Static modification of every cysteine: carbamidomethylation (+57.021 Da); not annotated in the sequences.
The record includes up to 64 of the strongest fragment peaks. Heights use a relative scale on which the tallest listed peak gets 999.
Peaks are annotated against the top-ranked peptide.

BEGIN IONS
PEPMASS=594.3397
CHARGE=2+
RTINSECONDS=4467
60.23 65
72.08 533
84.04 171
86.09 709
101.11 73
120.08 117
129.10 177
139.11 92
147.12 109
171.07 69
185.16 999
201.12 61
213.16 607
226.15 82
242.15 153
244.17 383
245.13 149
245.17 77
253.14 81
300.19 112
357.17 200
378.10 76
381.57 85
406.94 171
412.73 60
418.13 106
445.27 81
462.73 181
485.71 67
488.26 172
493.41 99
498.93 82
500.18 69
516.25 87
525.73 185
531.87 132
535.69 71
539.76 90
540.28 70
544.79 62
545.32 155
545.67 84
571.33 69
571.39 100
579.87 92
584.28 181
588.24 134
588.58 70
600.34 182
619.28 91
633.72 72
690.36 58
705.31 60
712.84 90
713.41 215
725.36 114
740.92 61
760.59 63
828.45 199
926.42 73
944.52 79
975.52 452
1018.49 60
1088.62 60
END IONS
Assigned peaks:
185.16 → a2
86.09 → imm. L/I
213.16 → b2
72.08 → imm. V
975.52 → y8
244.17 → y2
713.41 → y6
828.45 → y7
600.34 → y5
129.10 → y1-H2O
488.26 → y8 2+
84.04 → imm. E-H2O
120.08 → imm. F
944.52 → b8
101.11 → imm. K
544.79 → y9 2+
1088.62 → y9
Potential peptides:
1. VLFDLNEIPK: 99%
Elemental formula: C56H90N12O16 | Calculated monoisotopic mass: 1186.6598 Da | Intensity explained: 53% | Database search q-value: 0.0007 | Protein match: Multiple C2 and transmembrane domain-containing protein 2 (L484_028053, W9SID2) | Measured neutral mass: 1186.665 Da | Stretches of unproven order: N6-I8, P9-K10

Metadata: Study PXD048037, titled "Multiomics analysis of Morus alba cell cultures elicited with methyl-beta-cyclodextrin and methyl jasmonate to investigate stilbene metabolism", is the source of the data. The sample is from Morus alba. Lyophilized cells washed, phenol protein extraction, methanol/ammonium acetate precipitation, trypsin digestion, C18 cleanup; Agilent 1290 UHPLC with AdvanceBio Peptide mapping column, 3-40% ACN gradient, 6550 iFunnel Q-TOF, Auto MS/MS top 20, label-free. Sample details: material: suspension culture cells; extract: total protein, phenol extraction, tryptic digest; time: 24 h. Digest: trypsin. The instrument in this experiment was 6550 iFunnel Q-TOF LC/MS; ions were fragmented by CID.